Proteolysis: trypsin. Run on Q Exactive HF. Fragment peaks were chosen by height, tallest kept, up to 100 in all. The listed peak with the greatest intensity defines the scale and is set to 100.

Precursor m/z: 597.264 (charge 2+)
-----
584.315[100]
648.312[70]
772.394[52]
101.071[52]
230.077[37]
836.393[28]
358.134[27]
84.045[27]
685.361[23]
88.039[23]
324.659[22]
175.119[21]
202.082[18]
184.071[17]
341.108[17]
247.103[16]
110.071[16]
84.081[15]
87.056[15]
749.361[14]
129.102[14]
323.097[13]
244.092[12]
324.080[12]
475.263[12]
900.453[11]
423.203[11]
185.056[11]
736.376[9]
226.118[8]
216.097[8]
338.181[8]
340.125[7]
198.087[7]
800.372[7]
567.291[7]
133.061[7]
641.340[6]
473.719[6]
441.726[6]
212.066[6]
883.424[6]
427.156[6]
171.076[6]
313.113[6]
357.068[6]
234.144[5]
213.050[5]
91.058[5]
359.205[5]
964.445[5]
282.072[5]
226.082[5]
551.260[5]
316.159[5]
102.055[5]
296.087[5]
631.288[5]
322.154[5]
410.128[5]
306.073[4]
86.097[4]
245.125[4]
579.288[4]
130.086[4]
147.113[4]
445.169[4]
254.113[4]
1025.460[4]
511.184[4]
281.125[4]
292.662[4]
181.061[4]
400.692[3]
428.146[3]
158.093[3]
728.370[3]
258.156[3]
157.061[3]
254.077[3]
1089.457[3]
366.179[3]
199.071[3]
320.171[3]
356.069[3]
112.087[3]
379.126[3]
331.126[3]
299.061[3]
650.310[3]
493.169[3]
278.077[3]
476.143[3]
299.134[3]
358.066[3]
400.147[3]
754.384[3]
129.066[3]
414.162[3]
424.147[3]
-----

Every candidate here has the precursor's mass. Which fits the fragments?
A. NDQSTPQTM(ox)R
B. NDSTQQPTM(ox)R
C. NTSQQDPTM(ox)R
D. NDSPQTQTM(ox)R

A, sequence NDQSTPQTM(ox)R.

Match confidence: 99%
Labelled peaks:
84.045 → imm Q-NH3
87.056 → a(1)+
88.039 → imm D
101.071 → imm Q
112.087 → imm R-NH3
158.093 → y(1)-NH3+
175.119 → y(1)+
202.082 → a(2)+
212.066 → b(2)-H2O+
213.050 → b(2)-NH3+
230.077 → b(2)+
258.156 → y(2)-CH4SO+
292.662 → y(5)-CH4SO++
313.113 → internal DQS-H2O
322.154 → y(2)+
324.659 → y(5)++
331.126 → internal DQS
340.125 → b(3)-H2O+
341.108 → b(3)-NH3+
358.134 → b(3)+
359.205 → y(3)-CH4SO+
366.179 → y(6)-H2O++
423.203 → y(3)+
427.156 → b(4)-H2O+
428.146 → b(4)-NH3+
445.169 → b(4)+
473.719 → y(8)-H2O++
551.260 → y(4)+
584.315 → y(5)-CH4SO+
631.288 → y(5)-NH3+
648.312 → y(5)+
685.361 → y(6)-CH4SO+
749.361 → y(6)+
772.394 → y(7)-CH4SO+
836.393 → y(7)+
900.453 → y(8)-CH4SO+
964.445 → y(8)+